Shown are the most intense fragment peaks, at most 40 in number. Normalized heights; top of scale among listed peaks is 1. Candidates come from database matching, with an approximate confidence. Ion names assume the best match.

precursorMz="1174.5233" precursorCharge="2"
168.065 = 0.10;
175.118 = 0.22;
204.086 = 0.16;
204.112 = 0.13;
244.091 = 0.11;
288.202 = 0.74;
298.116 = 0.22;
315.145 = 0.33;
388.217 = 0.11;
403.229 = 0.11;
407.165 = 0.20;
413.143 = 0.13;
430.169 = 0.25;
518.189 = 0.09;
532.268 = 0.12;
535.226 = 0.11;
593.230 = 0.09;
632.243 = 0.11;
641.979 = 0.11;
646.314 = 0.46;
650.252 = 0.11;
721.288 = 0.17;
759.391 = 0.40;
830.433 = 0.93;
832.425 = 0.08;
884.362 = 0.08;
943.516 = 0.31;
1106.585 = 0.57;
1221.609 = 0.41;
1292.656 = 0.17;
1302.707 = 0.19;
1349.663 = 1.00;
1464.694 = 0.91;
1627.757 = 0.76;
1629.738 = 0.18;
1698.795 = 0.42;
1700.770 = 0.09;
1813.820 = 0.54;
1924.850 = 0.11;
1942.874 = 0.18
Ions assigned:
mz,ion
175.118,y1
244.091,internal-QD
288.202,y2
315.145,internal-WQ
403.229,y3
407.165,b3
430.169,internal-WQD
532.268,y4
535.226,b4
593.230,internal-YWQD
632.243,b5-H2O
646.314,y5
650.252,b5
721.288,b6
759.391,y6
830.433,y7
884.362,b7
943.516,y8
1106.585,y9
1221.609,y10
1292.656,y11
1349.663,y12
1464.694,y13
1627.757,y14
1698.795,y15
1813.820,y16
1924.850,y17-NH3
Match: GYWQDAYDGADYIALNEDLR (50%); or GYWQDAYDGADYLALNEDLR (50%)
These differ only by I and L, which have the same mass.
Neutral mass: 2347.032 Da

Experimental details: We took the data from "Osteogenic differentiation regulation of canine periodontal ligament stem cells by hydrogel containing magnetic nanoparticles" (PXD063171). The material is from Canis lupus lupus. Sample details: material: periodontal ligament stem cells. Protease used: trypsin. Analysis was carried out on Q Exactive.